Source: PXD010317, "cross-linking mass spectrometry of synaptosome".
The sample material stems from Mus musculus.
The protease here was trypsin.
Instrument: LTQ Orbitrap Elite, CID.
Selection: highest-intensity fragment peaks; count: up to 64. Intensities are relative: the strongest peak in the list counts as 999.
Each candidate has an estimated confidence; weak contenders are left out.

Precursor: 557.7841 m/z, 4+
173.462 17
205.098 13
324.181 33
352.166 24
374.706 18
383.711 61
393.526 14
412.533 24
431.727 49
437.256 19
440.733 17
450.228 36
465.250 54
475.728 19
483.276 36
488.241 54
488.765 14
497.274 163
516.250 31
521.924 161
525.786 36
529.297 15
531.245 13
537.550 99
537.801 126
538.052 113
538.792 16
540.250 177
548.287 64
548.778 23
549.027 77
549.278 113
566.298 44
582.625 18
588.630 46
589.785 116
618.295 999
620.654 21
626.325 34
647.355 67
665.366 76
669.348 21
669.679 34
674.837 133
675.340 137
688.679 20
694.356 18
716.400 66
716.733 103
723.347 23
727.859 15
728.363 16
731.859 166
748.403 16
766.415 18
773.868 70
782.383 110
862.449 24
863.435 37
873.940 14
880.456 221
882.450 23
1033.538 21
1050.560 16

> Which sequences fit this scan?
FGFLTVTNLGVENM(+15.99)NHYKK, probability 99%

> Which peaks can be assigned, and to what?
mz,ion
475.728,y7++
540.250,y8++
589.785,y9++
393.526,y9+++
618.295,y10++
412.533,y10+++
674.837,y11++
450.228,y11+++
731.859,y12++
488.241,y12+++
782.383,y13++
521.924,y13+++
588.630,y15+++
626.325,y16+++
694.356,y18+++
205.098,b2+
352.166,b3+
465.250,b4+
566.298,b5+
665.366,b6+
766.415,b7+
880.456,b8+
1050.560,b10+
531.245,y8-H2O++
723.347,y12-NH3++
773.868,y13-NH3++
548.287,b5-H2O+
647.355,b6-H2O+
748.403,b7-H2O+
862.449,b8-H2O+
863.435,b8-NH3+
1033.538,b10-NH3+
437.256,a4+
675.340,y11++ isotope

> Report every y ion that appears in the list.
y7, y8, y9, y10, y11, y12, y13, y15, y16 and y18.

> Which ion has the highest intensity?
m/z 618.295 is y10++: the last 10 residues (GVENMNHYKK), charge 2+.

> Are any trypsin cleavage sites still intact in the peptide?
1: after K18.

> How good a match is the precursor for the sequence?
Error in ppm: -1.0 (calculated m/z 557.7847).